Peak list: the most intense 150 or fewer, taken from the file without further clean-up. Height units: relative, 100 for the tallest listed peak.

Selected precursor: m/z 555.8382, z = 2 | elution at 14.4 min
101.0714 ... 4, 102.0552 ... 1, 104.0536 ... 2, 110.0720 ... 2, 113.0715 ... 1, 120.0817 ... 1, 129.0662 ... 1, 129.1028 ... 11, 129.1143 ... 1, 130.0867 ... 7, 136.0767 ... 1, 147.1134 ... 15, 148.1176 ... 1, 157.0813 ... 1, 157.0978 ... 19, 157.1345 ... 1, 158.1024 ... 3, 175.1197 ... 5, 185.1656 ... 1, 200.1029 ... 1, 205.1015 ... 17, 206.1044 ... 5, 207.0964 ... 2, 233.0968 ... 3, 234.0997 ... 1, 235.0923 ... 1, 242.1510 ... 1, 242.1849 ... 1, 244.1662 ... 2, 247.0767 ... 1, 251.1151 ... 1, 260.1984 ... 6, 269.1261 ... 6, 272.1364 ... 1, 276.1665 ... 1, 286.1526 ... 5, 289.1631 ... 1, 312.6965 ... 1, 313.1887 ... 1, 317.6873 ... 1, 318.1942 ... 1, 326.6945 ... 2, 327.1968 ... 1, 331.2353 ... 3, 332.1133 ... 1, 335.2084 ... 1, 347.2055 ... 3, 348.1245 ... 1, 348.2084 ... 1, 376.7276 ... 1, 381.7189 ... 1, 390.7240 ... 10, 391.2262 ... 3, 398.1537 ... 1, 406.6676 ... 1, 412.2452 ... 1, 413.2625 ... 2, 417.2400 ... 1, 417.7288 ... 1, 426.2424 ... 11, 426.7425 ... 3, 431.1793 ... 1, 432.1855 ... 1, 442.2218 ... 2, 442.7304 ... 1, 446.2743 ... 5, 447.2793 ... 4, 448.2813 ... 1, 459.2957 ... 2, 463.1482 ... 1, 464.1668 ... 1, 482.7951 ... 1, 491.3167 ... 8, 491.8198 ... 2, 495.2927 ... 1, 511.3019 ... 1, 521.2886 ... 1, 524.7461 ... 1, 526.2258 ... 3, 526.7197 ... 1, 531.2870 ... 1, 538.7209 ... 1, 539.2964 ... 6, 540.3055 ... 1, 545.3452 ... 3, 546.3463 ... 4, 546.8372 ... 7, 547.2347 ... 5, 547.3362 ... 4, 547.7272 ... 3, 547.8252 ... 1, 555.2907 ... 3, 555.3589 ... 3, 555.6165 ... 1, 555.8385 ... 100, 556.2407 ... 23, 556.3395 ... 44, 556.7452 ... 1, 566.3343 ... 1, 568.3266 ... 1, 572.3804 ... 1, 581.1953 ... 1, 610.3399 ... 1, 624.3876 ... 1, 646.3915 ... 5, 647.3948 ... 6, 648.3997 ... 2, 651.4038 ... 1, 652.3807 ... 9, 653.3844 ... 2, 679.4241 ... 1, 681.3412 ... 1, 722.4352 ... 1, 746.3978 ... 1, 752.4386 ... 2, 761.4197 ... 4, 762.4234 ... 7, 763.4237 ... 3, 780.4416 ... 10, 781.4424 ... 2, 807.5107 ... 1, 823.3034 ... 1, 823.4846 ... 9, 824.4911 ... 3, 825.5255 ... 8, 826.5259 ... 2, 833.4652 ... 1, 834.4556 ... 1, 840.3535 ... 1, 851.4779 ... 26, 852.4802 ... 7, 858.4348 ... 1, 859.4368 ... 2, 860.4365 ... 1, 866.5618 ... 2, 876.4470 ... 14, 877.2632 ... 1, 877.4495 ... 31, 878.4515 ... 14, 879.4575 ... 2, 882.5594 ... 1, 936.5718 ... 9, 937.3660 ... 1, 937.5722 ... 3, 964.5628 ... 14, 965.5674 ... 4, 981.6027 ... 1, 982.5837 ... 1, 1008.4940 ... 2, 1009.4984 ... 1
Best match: ERPGVIQAIK
Match probability: 99%
PTMs: none
Formula: C49H87N15O14
Calculated mass: 1109.6557 Da
Matched intensity: 63%
Cleavages seen: 7 of 9
Species: Nitratidesulfovibrio vulgaris
Neutral mass: 1109.662 Da
Fragment ions:
  101.0714 Q immonium
  102.0552 a1
  129.1028 y1-H2O
  129.1143 R immonium
  130.0867 y1-NH3
  147.1134 y1
  148.1176 y1+i
  157.0978 GV internal
  158.1024 GV internal+i
  200.1029 QA internal
  242.1510 IQ internal
  260.1984 y2
  269.1261 b2-NH3
  286.1526 b2
  313.1887 IQA internal
  317.6873 b6-H2O(2+)
  326.6945 b6(2+)
  327.1968 b6(2+)+i
  331.2353 y3
  381.7189 b7-H2O(2+)
  390.7240 b7(2+)
  391.2262 b7(2+)+i
  413.2625 y8(2+)
  417.2400 b8-H2O(2+)
  417.7288 b8-NH3(2+)
  426.2424 b8(2+)
  426.7425 b8(2+)+i
  459.2957 y4
  491.3167 y9(2+)
  491.8198 y9(2+)+i
  495.2927 PGVIQ internal
  511.3019 a5
  521.2886 b5-H2O
  539.2964 b5
  546.8372 parent-H2O(2+)
  547.3362 parent-H2O(2+)+i
  555.8385 parent(2+)
  556.3395 parent(2+)+i
  566.3343 PGVIQA internal
  572.3804 y5
  624.3876 a6
  652.3807 b6
  653.3844 b6+i
  762.4234 b7-H2O
  763.4237 b7-H2O+i
  780.4416 b7
  781.4424 b7+i
  823.4846 a8
  824.4911 a8+i
  825.5255 y8
  826.5259 y8+i
  833.4652 b8-H2O
  834.4556 b8-NH3
  851.4779 b8
  852.4802 b8+i
  936.5718 a9
  937.5722 a9+i
  964.5628 b9
  965.5674 b9+i
Another precursor seems to contribute: TMDDTVVATR/2 at m/z 554.77, with y1 175.1197, b2 233.0968, y2 276.1665, y3 347.2055, b3 348.1245, y4 446.2743, b4 463.1482, y5 545.3452, y6 646.3915, y7 761.4197, y8 876.4470

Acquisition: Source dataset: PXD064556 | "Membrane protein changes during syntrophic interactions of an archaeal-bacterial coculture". The study's record names Nitratidesulfovibrio vulgaris str. Hildenborough and Methanococcus maripaludis S2. The sample: material: whole cells; medium: CCMA medium, anaerobic, 37 °C; time: stationary phase. Enzyme: trypsin. Fragment spectra were generated by HCD and measured on Orbitrap Exploris 480.